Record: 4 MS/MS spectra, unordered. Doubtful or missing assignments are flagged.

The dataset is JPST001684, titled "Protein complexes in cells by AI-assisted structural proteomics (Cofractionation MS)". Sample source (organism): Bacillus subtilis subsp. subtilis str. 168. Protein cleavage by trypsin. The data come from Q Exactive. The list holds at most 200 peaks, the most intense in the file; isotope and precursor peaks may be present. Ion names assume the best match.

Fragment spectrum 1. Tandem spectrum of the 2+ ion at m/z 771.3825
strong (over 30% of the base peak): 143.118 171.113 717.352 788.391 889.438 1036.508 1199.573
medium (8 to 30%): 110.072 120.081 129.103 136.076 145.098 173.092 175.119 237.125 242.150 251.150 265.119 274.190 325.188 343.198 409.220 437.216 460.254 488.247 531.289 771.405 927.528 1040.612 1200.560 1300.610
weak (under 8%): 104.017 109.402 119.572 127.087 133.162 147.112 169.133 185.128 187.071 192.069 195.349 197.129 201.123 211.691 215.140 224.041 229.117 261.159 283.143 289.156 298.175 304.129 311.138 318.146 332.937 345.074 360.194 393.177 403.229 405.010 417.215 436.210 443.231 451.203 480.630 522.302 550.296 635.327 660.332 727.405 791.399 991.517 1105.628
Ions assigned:
1036.508 y9
889.438 y8
171.113 b2
717.352 y6
788.391 y7
143.118 a2
1199.573 y10
175.119 y1
242.150 b3
136.076 imm(Y)
325.188 b4-H2O
120.081 imm(F)
237.125 int TY-CO
173.092 int AT
531.289 y4
1300.610 y11
274.190 y2
343.198 b4
488.247 b5-H2O
145.098 int AT-CO
265.119 int TY
283.143 int YF-CO
201.123 int EV-CO
311.138 int YF
403.229 y3
660.332 y5
229.117 int EV
187.071 int GE
185.128 int LA
Top candidate: GLATYFTAGEQEVR (prob. 99%)
Precursor neutral mass: 1540.750 Da

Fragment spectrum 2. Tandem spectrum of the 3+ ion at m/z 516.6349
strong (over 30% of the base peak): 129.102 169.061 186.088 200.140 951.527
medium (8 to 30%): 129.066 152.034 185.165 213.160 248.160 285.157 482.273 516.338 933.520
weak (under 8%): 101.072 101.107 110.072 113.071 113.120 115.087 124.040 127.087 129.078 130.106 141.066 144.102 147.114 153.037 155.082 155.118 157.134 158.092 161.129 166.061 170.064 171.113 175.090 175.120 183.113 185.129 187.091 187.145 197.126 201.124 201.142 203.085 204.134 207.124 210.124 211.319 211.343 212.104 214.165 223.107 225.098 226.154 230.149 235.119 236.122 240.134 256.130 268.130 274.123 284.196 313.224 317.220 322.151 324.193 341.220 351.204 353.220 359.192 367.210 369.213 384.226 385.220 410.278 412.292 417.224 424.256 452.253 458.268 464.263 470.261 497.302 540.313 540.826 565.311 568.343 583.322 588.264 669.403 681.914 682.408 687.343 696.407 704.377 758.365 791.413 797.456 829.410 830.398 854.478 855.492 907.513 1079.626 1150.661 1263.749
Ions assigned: no assignments
Top candidate: not identified
Precursor neutral mass: 1546.883 Da

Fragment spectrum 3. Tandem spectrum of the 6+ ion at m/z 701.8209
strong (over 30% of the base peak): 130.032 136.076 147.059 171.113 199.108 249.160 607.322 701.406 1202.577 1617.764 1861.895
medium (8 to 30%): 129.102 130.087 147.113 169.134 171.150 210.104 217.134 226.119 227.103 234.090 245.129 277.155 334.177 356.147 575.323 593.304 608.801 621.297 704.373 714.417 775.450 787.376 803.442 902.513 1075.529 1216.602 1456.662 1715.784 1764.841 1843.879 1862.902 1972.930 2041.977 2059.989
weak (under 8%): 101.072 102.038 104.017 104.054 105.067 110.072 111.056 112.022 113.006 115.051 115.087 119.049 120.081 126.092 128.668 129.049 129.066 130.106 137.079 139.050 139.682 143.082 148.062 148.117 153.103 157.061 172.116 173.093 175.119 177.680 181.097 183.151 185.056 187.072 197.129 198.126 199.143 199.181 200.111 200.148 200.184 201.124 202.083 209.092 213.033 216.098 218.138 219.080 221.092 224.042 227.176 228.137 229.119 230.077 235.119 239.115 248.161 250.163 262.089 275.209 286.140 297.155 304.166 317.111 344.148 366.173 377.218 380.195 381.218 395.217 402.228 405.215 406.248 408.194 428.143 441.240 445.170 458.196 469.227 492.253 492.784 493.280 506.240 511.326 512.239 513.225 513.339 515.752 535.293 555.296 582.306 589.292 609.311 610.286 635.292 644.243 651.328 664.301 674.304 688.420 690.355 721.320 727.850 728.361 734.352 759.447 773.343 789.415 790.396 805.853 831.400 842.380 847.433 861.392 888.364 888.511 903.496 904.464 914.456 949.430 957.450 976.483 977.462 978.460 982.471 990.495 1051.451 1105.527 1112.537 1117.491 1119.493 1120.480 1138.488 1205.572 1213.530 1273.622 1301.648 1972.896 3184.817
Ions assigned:
136.076 imm(Y)
1861.895 y15
249.160 a2
1617.764 y13
129.102 y1-H2O
1862.902 y15 isotope
1764.841 y14
621.297 y15^3
277.155 b2
334.177 b3
787.376 y6
147.113 y1
1843.879 y15-H2O
2059.989 y17
2041.977 y17-H2O
130.087 y1-NH3
137.079 imm(Y) isotope
721.320 b7
250.163 a2 isotope
110.072 imm(H)
535.293 y4
773.343 int PHMMIY
610.286 int PHMMI
120.081 imm(F)
275.209 y2
317.111 int SND
861.392 b15^2
377.218 a4
406.248 y3
1112.537 y9
949.430 b9
506.240 int YADR
727.850 y12^2
104.054 imm(M)
405.215 b4
148.117 y1 isotope
408.194 int MIY
344.148 int DID
492.253 b5
216.098 int GAS
130.106 y1-H2O isotope
Top candidate: LYGASNDIDYPHMMIYSC[+71.0371]PTPFYADRPIDHDEMKK via the M+1 peak (prob. 90%)
Precursor neutral mass: 4204.882 Da (M+1 peak)

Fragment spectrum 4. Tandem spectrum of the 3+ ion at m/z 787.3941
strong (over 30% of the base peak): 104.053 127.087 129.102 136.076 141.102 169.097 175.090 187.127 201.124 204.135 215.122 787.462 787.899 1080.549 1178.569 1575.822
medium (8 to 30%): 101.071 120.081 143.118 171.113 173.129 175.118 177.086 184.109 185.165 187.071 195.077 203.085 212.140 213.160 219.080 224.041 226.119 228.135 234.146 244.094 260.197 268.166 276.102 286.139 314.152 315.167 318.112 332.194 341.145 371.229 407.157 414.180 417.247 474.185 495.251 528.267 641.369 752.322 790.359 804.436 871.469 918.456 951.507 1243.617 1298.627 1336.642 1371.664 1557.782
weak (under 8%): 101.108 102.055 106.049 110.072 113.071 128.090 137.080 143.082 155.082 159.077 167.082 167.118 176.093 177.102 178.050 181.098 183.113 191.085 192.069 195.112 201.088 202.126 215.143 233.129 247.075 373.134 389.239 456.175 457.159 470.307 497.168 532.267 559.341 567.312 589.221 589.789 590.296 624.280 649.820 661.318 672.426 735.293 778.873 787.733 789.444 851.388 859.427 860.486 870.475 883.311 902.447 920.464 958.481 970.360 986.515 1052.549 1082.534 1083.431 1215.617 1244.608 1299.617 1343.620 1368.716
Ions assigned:
136.076 imm(Y)
1178.569 y9
1080.549 b10
104.053 imm(M)
417.247 y3
1336.642 y11
175.118 y1
790.359 y6
212.140 b2-CH4SO
641.369 b6-NH3
918.456 y7
661.318 y5
589.789 y9^2
167.082 b3^2
102.055 imm(E)
137.080 imm(Y) isotope
860.486 b8
101.108 a1
789.444 b7
851.388 y14^2
532.267 y4
Top candidate: KM[+15.9949]GLLVMAYGTPYKEEDIER via the M+1 peak (prob. 65%); or KMGLLVM[+15.9949]AYGTPYKEEDIER via the M+1 peak (prob. 30%)
Precursor neutral mass: 2359.160 Da (M+1 peak)